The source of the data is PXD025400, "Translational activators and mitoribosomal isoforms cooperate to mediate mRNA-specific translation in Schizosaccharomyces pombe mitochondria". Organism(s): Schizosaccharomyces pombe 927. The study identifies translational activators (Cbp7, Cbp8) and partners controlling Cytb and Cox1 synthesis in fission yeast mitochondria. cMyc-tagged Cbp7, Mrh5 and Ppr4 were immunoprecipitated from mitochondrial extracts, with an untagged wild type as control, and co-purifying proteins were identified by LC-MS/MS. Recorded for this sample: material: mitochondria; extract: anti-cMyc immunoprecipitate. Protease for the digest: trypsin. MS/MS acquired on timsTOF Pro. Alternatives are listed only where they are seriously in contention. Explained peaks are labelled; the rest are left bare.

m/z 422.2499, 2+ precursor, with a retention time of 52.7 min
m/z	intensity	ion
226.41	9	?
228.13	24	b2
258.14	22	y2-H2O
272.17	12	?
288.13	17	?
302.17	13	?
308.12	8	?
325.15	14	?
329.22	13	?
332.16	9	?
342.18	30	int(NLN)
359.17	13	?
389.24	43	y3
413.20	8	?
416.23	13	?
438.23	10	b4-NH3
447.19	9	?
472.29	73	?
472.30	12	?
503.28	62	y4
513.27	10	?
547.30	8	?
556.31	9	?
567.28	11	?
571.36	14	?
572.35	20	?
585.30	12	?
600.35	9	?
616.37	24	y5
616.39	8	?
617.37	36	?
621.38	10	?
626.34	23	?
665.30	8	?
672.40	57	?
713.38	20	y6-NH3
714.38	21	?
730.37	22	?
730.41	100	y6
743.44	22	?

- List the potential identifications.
  LNLNLEK
Est. probability: 0.95

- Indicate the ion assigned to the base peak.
  The peak at m/z 730.41 is the ion y6, which here means the last 6 residues (NLNLEK), charge 1+.

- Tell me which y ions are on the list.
  y3, y4, y5 and y6.

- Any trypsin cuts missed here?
  There are none.